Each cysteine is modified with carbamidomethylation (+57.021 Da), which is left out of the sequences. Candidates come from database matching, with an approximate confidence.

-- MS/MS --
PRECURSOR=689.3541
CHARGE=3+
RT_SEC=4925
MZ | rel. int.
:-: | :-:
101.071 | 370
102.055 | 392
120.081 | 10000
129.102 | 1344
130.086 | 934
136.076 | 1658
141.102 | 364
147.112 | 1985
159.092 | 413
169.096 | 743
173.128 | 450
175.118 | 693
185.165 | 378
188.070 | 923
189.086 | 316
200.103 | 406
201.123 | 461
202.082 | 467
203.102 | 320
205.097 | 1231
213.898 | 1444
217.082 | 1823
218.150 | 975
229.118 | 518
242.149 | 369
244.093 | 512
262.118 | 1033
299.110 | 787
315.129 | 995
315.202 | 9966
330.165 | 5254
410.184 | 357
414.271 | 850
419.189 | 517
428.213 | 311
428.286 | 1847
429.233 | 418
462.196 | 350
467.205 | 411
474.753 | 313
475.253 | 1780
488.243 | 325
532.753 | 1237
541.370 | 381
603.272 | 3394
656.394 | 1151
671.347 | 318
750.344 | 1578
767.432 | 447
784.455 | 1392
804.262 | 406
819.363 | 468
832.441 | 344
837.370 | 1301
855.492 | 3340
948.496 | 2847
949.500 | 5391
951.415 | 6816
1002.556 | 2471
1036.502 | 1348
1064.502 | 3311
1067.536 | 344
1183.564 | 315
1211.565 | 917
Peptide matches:
  RTETDFSNLFAQDLLPAK (confidence 0.99)
Modifications: none
Molecular formula: C92H144N24O30
Monoisotopic mass: 2065.0480 Da
Mass error: -3.7 ppm
Matched intensity: 70%
Precursor neutral mass: 2065.040 Da
Peaks accounted for: 147.112: y1, 218.150: y2, 315.202: y3, 428.286: y4, 541.370: y5, 656.394: y6, 784.455: y7, 855.492: y8, 1002.556: y9, 488.243: b4, 603.272: b5, 750.344: b6, 837.370: b7, 419.189: b7++, 951.415: b8, 1064.502: b9, 532.753: b9++, 1211.565: b10, 129.102: y1-H2O, 130.086: y1-NH3, 201.123: y2-NH3, 767.432: y7-NH3, 819.363: b7-H2O, 410.184: b7-H2O++, 467.205: b8-H2O++, 1036.502: a9, 1183.564: a10, 141.102: internal-PA-CO, 169.096: internal-PA, 189.086: internal-TD-CO, 200.103: internal-AQ, 202.082: internal-SN, 217.082: internal-TD, 229.118: internal-DL, 244.093: internal-QD, 315.129: internal-AQD, 428.213: internal-AQDL, 462.196: internal-FAQD, 101.071: imm(Q), 102.055: imm(E), 120.081: imm(F)

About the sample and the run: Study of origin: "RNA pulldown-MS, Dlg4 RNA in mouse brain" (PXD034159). Species of origin: Mus musculus. Digestion: trypsin. Acquisition was done on Q Exactive HF.